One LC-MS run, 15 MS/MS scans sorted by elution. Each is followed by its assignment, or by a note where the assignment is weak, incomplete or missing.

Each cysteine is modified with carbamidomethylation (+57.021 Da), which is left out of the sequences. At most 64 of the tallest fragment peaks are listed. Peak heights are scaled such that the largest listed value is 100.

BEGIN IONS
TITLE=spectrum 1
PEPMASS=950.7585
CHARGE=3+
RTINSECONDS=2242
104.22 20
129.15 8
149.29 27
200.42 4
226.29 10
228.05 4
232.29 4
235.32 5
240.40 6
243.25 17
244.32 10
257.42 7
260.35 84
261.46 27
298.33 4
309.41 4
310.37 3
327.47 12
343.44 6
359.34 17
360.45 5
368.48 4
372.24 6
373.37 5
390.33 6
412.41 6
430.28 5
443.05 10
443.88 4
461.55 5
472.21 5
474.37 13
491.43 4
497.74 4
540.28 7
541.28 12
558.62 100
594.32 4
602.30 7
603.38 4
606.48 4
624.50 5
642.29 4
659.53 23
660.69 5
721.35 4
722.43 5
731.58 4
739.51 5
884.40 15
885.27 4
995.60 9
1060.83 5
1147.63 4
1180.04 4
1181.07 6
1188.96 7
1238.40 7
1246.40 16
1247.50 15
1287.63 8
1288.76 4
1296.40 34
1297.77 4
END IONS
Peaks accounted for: M immonium at 104.22, a2 at 232.29, b2-NH3 or y2-H2O at 243.25, b2 at 260.35, b3 at 359.34, b3 13C at 360.45, y3 at 390.33, y8^2 at 443.05, y4 at 461.55, b4 at 474.37, y5-NH3 at 541.28, y5 at 558.62, b5 at 602.30, b5 13C at 603.38, y6 at 659.53, y6 13C at 660.69, b6 at 731.58, y8 at 884.40, y8 13C at 885.27, y17^2 or y9-NH3 at 995.60, y20^2 at 1188.96, y21^2 at 1246.40
Candidate: MQVDQEEPHTEEQQQQPQTPAENK at M+1 (20%) or MQVDQEEPHTEEQQQ(+0.98)QPQTPAENK (15%) or MQVDQEEPHTEEQQQQ(+0.98)PQTPAENK (15%) or MQVDQEEPHTEEQQ(+0.98)QQPQTPAENK (15%) or anything else (35%)

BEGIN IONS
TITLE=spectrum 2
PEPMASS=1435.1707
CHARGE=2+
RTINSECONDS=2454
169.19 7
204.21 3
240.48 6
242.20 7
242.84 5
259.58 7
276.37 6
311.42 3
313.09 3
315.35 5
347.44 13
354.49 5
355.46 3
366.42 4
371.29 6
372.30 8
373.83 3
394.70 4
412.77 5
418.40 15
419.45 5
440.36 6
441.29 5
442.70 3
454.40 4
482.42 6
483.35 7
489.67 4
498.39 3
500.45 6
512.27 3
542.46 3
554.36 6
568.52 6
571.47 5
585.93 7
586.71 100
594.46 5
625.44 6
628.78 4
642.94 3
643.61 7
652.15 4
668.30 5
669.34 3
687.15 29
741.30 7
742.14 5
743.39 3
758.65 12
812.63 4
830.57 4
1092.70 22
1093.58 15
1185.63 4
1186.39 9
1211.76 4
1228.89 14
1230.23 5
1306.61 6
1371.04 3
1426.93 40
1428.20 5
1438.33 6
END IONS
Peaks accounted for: y2 at 276.37, y3 at 347.44, b3-H2O at 354.49, b3 at 372.30, y4 at 418.40, y4 13C at 419.45, b4-H2O at 482.42, b4-NH3 at 483.35, b4 at 500.45, b5-NH3 at 554.36, y6-H2O at 568.52, b5 at 571.47, y6 at 586.71, b7 at 743.39, y8 at 758.65, b8 at 830.57, y24^2 at 1092.70, y14-NH3 at 1211.76, y14 at 1228.89, y29^2 at 1371.04
Candidate: EELQAN(+0.98)GSAPAADKEEPASGSAATPAAAEK (95%)

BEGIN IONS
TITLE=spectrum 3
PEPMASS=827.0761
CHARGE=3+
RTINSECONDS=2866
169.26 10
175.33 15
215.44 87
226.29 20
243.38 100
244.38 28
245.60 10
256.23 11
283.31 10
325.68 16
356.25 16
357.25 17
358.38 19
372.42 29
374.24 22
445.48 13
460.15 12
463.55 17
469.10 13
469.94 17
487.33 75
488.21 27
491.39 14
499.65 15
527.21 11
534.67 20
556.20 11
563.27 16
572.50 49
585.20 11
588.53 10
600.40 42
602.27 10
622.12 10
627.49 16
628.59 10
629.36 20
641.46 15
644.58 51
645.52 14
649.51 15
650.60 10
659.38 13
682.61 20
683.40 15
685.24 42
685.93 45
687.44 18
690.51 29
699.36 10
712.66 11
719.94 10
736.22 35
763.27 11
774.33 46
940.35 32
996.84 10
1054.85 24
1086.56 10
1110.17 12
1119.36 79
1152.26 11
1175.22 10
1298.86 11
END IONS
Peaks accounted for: y1 at 175.33, a2 at 215.44, b2 at 243.38, b3 or y3-NH3 at 372.42, y8^2 at 463.55, b4 at 487.33, b4 13C at 488.21, y10^2 or y15-H2O^3 at 534.67, y11^2 at 585.20, b5 at 600.40, y6 at 682.61, y13^2 at 685.93, b6 at 687.44, y14^2 at 736.22, b7 at 774.33, y18^2 at 940.35, y9 or b19^2 at 996.84, y20^2 at 1054.85, y21^2 at 1119.36
Candidate: LEEDISSSM(+15.99)TN(+0.98)STAASRPPVTLR (55%) or LEEDISSSM(+15.99)TNSTAASRPPVTLR at M+1 (15%) or anything else (30%)

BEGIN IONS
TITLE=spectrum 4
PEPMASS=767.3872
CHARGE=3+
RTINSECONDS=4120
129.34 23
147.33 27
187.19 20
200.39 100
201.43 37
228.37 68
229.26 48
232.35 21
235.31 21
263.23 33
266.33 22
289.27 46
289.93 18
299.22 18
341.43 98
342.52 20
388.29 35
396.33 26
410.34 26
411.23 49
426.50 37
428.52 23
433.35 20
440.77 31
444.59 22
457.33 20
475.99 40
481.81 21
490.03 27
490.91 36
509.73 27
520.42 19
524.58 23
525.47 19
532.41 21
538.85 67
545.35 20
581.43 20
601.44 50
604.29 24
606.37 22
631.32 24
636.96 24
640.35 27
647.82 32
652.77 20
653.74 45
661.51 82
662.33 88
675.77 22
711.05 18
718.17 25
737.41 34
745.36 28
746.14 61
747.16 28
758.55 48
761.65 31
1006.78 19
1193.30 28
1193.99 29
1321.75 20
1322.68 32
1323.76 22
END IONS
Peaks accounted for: y1 at 147.33, y3^2 at 187.19, b2 at 266.33, b7^2 at 440.77, b9^2 at 538.85, y5 at 631.32, b11^2 at 647.82, y11^2 at 661.51, y12^2 at 711.05, prec-H2O^3 at 761.65, y8 at 1006.78, y11 at 1321.75
Candidate: KHPN(+0.98)EICVPMSVEFEELLK (80%) or anything else (20%)

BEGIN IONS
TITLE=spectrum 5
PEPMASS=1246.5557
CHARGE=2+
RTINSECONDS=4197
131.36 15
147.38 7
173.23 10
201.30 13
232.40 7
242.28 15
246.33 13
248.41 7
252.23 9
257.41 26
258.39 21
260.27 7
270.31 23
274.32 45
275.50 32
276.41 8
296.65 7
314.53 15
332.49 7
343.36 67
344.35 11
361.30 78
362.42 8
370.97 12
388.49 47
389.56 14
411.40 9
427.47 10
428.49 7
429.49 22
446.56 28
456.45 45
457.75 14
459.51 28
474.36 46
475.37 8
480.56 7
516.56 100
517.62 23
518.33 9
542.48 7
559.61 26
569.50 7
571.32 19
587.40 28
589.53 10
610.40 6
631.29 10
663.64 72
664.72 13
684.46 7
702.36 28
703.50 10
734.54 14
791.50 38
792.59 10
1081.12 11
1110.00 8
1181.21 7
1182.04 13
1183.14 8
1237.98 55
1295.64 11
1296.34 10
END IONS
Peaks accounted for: y1 at 147.38, a2 at 246.33, y2-H2O at 257.41, b2 at 274.32, b3-H2O at 343.36, b3 at 361.30, b3 13C at 362.42, y3 at 388.49, y3 13C at 389.56, a4 at 446.56, b4-H2O at 456.45, y4 at 459.51, b4 at 474.36, b4 13C at 475.37, y5 at 516.56, y5 13C at 517.62, a5 at 559.61, b5-H2O at 569.50, b5 at 587.40, y6 at 663.64, y6 13C at 664.72, b6-H2O at 684.46, b6 at 702.36, b6 13C at 703.50, y7 at 734.54, y8 at 791.50, y8 13C at 792.59, y20^2 at 1110.00, y12 at 1295.64
Candidate: LCSLLDSEDYNTCEGAFGALQK at M+1 (45%) or LCSLLDSEDYN(+0.98)TCEGAFGALQK (35%) or anything else (20%)

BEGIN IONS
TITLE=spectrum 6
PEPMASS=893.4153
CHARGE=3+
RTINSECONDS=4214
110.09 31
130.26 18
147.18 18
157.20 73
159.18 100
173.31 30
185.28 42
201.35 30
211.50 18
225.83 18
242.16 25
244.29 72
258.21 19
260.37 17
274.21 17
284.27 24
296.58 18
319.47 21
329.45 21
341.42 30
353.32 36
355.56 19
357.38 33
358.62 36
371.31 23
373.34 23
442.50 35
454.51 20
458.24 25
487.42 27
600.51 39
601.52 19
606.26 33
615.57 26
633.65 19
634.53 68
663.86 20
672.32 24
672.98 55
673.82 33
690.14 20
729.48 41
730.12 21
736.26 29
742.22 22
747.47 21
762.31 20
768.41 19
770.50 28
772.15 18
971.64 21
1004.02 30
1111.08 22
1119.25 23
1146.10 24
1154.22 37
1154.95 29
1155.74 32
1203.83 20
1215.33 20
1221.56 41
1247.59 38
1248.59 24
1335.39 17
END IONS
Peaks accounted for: nothing assigned
Candidate: no reliable match

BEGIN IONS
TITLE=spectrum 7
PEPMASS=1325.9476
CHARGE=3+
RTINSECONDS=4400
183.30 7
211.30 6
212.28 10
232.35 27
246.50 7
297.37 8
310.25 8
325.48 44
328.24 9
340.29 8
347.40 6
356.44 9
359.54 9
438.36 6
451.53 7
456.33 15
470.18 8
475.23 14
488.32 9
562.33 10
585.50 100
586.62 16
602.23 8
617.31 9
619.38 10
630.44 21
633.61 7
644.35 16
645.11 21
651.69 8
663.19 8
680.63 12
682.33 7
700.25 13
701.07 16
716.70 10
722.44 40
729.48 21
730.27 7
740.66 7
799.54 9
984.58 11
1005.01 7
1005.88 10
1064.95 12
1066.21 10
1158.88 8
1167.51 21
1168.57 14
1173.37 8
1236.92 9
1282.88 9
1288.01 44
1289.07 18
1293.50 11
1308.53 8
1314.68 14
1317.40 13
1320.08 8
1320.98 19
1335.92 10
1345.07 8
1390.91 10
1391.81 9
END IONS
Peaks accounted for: y2 at 232.35, y3 at 347.40, y4 at 475.23, y5 at 562.33, y13^2 at 644.35, y15^2 at 716.70, y6 at 722.44, y20^2 at 984.58, b18^2 at 1005.01, y21^2 at 1066.21, b21^2 at 1167.51, y13 at 1288.01, y13 13C at 1289.07, prec-H2O^3 at 1320.08, b25^2 at 1345.07, b13 at 1390.91, b13 13C at 1391.81
Candidate: GLVPLHWADDDGNPTEQYPLNPN(+0.98)GSPGGIAGICSQDGR (45%) or GLVPLHWADDDGNPTEQYPLN(+0.98)PNGSPGGIAGICSQDGR (25%) or anything else (30%)

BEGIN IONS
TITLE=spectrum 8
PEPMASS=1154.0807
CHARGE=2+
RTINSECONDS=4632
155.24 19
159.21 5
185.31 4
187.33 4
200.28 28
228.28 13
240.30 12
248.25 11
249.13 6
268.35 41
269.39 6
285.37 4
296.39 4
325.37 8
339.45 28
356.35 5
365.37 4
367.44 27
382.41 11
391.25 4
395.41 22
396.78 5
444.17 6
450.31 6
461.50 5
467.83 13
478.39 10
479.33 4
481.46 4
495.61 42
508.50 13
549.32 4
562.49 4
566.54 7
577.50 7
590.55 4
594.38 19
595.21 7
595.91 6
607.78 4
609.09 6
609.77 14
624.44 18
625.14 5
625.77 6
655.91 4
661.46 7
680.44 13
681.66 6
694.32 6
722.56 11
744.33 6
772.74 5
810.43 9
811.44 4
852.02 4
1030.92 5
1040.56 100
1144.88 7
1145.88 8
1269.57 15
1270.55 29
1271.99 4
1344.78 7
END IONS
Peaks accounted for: a2 at 200.28, b2 at 228.28, y2 at 248.25, b3 at 325.37, b4-NH3 at 365.37, b4 at 382.41, y3 at 395.41, b5-NH3 at 478.39, b5-NH3 13C at 479.33, b5 at 495.61, y4 at 508.50, a6 at 566.54, b6-NH3 at 577.50, b6 at 594.38, b6 13C at 595.21, y5 at 609.77, y6 at 680.44, b7 at 722.56, prec-H2O^2 at 1144.88, y11 at 1269.57
Candidate: NLPGLVQEGEPFSEEATLFTK at M+1 (70%) or NLPGLVQ(+0.98)EGEPFSEEATLFTK (10%) or anything else (20%)

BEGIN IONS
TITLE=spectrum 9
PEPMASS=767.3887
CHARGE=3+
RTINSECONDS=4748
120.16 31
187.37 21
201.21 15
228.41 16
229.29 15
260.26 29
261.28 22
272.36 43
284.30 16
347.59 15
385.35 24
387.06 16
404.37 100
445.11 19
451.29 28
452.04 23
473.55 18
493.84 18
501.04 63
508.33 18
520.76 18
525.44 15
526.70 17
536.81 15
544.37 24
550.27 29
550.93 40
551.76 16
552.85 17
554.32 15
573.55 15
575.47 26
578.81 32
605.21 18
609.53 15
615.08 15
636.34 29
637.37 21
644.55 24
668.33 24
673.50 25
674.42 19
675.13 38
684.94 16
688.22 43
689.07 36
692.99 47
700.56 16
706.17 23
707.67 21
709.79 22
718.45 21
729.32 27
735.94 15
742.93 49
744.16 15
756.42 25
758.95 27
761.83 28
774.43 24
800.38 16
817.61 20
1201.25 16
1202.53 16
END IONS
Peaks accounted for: b2 at 260.26, y4 at 404.37, b5 at 544.37, y5 at 575.47, b11^2 at 578.81, b12^2 at 636.34, b6 at 673.50, b13^2 at 692.99, y13^2 at 700.56, prec-H2O^3 at 761.83, y7 at 817.61
Candidate: MQVNAEEVVVGDLVEIK(+43.01)GGDR (90%)

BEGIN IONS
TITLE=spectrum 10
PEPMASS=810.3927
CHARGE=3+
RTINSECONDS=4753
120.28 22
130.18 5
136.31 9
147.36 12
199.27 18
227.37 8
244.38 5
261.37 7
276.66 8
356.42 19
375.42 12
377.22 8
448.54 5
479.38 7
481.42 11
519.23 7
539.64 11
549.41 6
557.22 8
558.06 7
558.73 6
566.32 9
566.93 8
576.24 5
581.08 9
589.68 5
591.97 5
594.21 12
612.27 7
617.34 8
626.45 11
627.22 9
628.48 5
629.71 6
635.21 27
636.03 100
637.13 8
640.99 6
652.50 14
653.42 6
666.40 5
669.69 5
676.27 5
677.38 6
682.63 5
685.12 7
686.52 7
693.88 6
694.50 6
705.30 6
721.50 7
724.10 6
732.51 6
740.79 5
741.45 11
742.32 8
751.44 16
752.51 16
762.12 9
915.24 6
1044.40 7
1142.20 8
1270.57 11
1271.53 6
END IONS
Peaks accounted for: F immonium at 120.28, y1-NH3 at 130.18, Y immonium at 136.31, y1 at 147.36, y3 at 375.42, b4 at 481.42, a5 at 566.32, b5 at 594.21, y10^2 at 636.03, y11^2 at 686.52, b6 at 741.45, y10 at 1270.57, y10 13C at 1271.53
Candidate: EDVHLFLFGTPEEYVN(+0.98)YVEK (70%) or anything else (30%)

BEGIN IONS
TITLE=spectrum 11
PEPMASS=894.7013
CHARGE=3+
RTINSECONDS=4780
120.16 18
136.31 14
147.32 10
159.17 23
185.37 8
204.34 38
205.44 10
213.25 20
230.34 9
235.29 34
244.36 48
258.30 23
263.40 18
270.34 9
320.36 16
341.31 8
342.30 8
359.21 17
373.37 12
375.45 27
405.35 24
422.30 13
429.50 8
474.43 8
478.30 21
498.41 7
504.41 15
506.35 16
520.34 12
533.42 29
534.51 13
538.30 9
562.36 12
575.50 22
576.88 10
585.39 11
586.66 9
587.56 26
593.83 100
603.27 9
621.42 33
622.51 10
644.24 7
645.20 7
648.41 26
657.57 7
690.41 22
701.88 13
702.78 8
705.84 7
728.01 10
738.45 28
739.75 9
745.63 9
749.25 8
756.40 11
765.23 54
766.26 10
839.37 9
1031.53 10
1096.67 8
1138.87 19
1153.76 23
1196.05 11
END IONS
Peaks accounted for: F immonium at 120.16, Y immonium at 136.31, y1 at 147.32, W immonium at 159.17, a2 at 235.29, y2 at 244.36, b2 at 263.40, b3 at 320.36, y3 at 375.45, y4 at 504.41, b4 at 506.35, y5 at 575.50, b5 at 621.42, b5 13C at 622.51, y6 at 738.45, y13^2 at 765.23, y9 at 1096.67, b9 at 1153.76
Candidate: DFGWDPCFQPDGYEQTYAEMPK at M+1 (60%) or DFGWDPCFQPDGYEQ(+0.98)TYAEMPK (15%) or DFGWDPCFQ(+0.98)PDGYEQTYAEMPK (10%) or anything else (15%)

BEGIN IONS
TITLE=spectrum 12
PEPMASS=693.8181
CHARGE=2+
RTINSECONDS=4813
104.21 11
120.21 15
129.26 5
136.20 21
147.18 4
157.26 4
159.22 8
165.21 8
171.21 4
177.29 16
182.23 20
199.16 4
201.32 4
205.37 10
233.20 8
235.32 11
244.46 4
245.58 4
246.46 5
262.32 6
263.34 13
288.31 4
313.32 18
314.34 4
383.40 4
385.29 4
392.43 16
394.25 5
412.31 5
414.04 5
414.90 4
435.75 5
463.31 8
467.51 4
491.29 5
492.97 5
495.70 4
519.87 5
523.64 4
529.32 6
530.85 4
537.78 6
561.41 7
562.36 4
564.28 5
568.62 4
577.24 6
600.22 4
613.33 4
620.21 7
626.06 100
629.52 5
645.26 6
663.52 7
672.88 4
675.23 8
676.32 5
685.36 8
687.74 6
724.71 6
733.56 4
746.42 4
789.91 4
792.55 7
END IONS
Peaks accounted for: M immonium at 104.21, F immonium at 120.21, Y immonium at 136.20, y1 at 182.23, a2 at 235.32, b2 at 263.34, y2 at 313.32, b3 at 392.43, b6 at 663.52, b7-H2O at 792.55
Candidate: VYEVATFYTMY (99%)

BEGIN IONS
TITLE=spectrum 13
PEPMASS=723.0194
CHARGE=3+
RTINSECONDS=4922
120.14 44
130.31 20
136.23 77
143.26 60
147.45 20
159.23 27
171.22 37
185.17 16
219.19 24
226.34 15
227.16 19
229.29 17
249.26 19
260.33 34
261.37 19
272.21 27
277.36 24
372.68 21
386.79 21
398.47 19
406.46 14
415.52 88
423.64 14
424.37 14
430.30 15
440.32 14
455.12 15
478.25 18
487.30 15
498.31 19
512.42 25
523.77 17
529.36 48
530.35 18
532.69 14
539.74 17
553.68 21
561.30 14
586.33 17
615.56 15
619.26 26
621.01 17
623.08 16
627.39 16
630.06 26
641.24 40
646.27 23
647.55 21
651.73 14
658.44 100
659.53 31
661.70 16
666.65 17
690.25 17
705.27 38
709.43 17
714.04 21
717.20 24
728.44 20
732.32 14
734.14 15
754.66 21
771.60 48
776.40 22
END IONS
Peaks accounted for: Y immonium at 136.23, a2 at 143.26, W immonium at 159.23, b2 at 171.22, b3 at 272.21, y3 at 415.52, b4-H2O at 440.32, b9^2 or a5 at 487.30, y4 at 529.36, y4 13C at 530.35, y5 at 658.44, y5 13C at 659.53, y11^2 at 705.27, y6 at 771.60
Candidate: GITWGEDTLMEYLENPK(+43.01)K (60%) or GITWGEDTLMEYLENPKK(+43.01) (30%)

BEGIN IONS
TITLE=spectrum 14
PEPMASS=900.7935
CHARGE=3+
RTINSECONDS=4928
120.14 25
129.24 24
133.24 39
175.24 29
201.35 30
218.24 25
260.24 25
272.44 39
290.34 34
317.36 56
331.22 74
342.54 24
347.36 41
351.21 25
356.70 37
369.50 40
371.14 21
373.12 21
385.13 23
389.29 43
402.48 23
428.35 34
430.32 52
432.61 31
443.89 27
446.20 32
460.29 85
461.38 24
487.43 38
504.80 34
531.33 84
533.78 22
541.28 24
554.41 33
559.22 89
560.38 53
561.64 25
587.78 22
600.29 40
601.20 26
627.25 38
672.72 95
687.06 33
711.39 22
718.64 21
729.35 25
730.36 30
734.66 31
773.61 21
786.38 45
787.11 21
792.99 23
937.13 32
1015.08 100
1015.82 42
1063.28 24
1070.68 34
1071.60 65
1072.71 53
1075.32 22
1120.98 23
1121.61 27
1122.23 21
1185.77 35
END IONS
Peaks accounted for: F immonium at 120.14, y1 at 175.24, y2 at 272.44, b3 at 331.22, y3 at 373.12, b4 at 460.29, b4 13C at 461.38, y4 at 487.43, b5-H2O at 541.28, y9^2 at 554.41, b5 at 559.22, y5 at 600.29, b7-H2O at 711.39, b7 at 729.35, y6 or y13^2 at 786.38, y16^2 at 937.13, y18^2 at 1015.08, y19^2 at 1071.60, y20^2 at 1120.98, y21^2 at 1185.77
Candidate: LGCEVLGVSVDSQ(+0.98)FTHLAWINTPR (75%) or LGCEVLGVSVDSQFTHLAWINTPR at M+1 (5%) or anything else (20%)

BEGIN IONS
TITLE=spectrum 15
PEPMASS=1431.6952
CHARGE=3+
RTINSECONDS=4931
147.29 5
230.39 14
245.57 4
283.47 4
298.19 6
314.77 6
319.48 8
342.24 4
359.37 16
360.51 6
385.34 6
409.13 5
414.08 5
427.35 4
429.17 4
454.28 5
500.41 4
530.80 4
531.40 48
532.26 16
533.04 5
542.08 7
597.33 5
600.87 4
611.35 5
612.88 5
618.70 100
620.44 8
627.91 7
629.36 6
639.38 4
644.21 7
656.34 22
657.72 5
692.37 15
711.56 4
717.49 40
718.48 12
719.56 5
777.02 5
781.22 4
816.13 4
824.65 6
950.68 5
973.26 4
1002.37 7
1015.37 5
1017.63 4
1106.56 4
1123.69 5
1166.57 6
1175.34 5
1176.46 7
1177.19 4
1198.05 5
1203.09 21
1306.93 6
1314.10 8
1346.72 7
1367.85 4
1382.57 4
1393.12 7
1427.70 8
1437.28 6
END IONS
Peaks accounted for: y1 at 147.29, b2 at 230.39, y3 at 319.48, b3 at 359.37, y8^2 at 409.13, y5 at 531.40, y5 13C at 532.26, y6 at 618.70, b6 at 656.34, y7 at 717.49, y7 13C at 718.48, b17^2 at 950.68, y12 at 1203.09
Candidate: TQEPAEPQKDELLGFTDQSFSPEDAESLSVLSVVSPDTAK at M+1 (80%) or TQEPAEPQ(+0.98)KDELLGFTDQSFSPEDAESLSVLSVVSPDTAK (5%) or anything else (15%)

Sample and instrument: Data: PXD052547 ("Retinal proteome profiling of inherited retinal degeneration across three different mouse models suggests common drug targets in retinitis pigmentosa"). Sample organism: Mus musculus. Recorded for this sample: material: retina; genotype: RhoP23H/WT heterozygous; health: retinitis pigmentosa model (autosomal dominant). Proteins were proteolysed with trypsin. Data were collected with HCD fragmentation on Orbitrap Fusion Lumos. The fragment scans are low resolution (about ±0.5 m/z).